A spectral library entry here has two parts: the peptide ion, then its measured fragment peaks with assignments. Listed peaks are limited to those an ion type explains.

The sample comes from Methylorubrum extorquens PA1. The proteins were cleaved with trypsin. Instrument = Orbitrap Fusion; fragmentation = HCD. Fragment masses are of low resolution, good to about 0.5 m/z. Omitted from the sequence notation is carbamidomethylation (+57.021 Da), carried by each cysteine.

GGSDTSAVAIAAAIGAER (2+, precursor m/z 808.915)
175.17 7 [y1]
317.03 8 [b4]
357.19 8 [y3-H2O]
418.13 20 [b5]
432.28 35 [y4]
433.20 7 [y4+i]
487.23 7 [b6-H2O]
545.44 21 [y5]
576.27 12 [b7]
616.45 35 [y6]
617.42 7 [y6+i]
657.37 14 [b8-H2O]
675.25 14 [b8]
687.45 56 [y7]
728.46 14 [b9-H2O]
746.40 15 [b9]
758.50 90 [y8]
759.40 17 [y8+i]
841.50 8 [b10-H2O]
859.38 14 [b10]
871.57 56 [y9]
872.57 9 [y9+i]
942.62 100 [y10]
943.60 36 [y10+i]
1041.72 46 [y11]
1042.62 8 [y11+i]
1112.69 14 [y12]
1113.66 10 [y12+i]
1199.79 9 [y13]
Posterior probability: 99%